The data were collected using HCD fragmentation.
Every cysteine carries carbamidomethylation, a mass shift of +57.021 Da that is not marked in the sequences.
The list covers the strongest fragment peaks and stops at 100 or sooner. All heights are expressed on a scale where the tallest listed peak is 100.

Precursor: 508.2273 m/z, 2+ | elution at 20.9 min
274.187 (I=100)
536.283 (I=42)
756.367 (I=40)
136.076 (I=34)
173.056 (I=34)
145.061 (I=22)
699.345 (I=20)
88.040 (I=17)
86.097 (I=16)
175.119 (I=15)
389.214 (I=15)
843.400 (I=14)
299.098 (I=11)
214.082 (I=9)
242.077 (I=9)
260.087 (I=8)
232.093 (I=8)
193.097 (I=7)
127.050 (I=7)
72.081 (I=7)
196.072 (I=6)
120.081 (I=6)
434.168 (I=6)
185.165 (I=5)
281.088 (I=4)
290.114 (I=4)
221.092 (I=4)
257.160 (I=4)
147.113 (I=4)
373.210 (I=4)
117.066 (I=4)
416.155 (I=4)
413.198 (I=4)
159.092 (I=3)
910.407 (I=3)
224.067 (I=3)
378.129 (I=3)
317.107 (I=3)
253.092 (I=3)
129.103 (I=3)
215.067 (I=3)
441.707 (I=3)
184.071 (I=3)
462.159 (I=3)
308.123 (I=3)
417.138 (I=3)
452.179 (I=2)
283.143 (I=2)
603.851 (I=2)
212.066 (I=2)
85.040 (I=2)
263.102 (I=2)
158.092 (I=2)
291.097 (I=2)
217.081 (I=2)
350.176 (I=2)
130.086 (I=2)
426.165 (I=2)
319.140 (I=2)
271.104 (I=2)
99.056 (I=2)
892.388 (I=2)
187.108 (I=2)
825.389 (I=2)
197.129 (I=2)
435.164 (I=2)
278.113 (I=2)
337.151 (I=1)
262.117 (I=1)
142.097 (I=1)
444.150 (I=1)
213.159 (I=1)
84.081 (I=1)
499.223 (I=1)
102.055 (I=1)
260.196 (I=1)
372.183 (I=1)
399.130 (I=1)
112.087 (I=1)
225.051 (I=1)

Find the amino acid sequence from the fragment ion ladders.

The precursor has m/z 508.2273 and charge 2+, which gives a neutral mass of 1014.440 Da.

Reading from the C-terminal end, the y series starts at water plus a proton (19.018):
y1 175.119: +156.101 = R
y2 274.187: +99.068 = V
y3 389.214: +115.027 = D
y4 536.283: +147.069 = F
y5 699.345: +163.062 = Y
y6 756.367: +57.022 = G
y7 843.400: +87.033 = S
Interval from the last y ion to the full peptide (MH+): 172.05 = a gap, perhaps D + G

b ladder from the N-terminus, baseline proton = 1.007:
b2 173.056: +172.049 = a gap, perhaps D + G
b3 260.087: +87.031 = S
b4 317.107: +57.020 = G

That gives [172.049 Da]SGYFDVR; these steps do not settle the rest.

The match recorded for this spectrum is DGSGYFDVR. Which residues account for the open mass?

DG weighs 172.048, for the gap of 172.049.
Its calculated mass is 1014.441 Da, and the precursor gives 1014.440.

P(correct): 0.99
Peak annotations: 72.08 V immonium, 88.04 a1, 112.09 R-17 immonium, 120.08 F immonium, 136.08 Y immonium, 145.06 a2, 158.09 y1-17, 173.06 b2, 175.12 y1, 193.10 internal GY-28, 221.09 internal GY, 232.09 a3, 242.08 b3-18, 257.16 y2-17, 260.09 b3, 263.10 internal FD, 274.19 y2, 290.11 internal SGY-18, 299.10 b4-18, 308.12 internal SGY, 317.11 b4, 350.18 y5^2+, 372.18 y3-17, 389.21 y3, 413.20 y7-18^2+, 426.17 internal YFD, 441.71 y8-18^2+, 462.16 b5-18, 499.22 p-18^2+, 536.28 y4, 699.35 y5, 756.37 y6, 825.39 y7-18, 843.40 y7